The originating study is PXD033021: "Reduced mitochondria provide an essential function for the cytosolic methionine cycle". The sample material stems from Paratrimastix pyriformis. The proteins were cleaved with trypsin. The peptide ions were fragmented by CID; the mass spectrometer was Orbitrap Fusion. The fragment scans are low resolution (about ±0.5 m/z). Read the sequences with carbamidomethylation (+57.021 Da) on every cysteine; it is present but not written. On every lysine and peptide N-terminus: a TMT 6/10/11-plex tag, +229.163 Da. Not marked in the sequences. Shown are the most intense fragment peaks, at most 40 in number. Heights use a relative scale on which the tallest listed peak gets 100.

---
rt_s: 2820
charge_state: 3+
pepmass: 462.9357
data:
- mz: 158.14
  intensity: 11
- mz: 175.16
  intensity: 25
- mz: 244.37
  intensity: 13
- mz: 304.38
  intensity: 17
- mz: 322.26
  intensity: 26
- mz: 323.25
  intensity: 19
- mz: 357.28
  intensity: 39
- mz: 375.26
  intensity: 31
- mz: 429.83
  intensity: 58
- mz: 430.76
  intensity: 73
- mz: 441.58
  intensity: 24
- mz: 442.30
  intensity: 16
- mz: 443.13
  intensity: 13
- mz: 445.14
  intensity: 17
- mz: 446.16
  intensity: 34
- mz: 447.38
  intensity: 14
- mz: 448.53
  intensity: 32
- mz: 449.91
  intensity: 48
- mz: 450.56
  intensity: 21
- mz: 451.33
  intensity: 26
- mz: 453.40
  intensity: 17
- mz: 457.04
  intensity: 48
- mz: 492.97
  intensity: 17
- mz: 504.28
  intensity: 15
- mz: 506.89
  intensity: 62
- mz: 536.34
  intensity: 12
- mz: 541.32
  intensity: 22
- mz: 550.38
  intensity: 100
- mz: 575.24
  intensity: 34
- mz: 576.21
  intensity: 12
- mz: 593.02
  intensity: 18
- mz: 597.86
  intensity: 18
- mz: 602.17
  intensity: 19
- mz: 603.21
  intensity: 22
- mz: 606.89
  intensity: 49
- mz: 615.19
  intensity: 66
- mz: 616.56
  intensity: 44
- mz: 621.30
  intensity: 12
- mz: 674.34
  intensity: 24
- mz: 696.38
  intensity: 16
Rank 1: TRPEVAESIR
Confidence in the match: high
PTMs: only the fixed ones; Elemental formula: C56[13C]4H104N17[15N]O19; Calculated mass: 1385.7830 Da; Matched intensity: 44%; Bond coverage: 7 of 9; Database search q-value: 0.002; Source protein: Phosphatidylethanolamine N-methyltransferase (PAPYR_4904, A0ABQ8UNN4); Location: 490-499; Organism: Paratrimastix pyriformis; Observed mass: 1385.785 Da; Specificity: one end was not made by the enzyme; Residues whose order the peaks leave open: T1-R2, P3-E4
What each peak is: 550.38 [b8^2+]; 506.89 [b7^2+]; 606.89 [b9^2+]; 457.04 [precursor-H2O^3+]; 357.28 [b4^2+]; 575.24 [y5]; 375.26 [y3]; 175.16 [y1]; 674.34 [y6]; 541.32 [b8-H2O^2+]; 597.86 [b9-H2O^2+]; 696.38 [b4-NH3]; 504.28 [y4]; 244.37 [b2^2+]; 576.21 [y5 13C]; 158.14 [y1-NH3]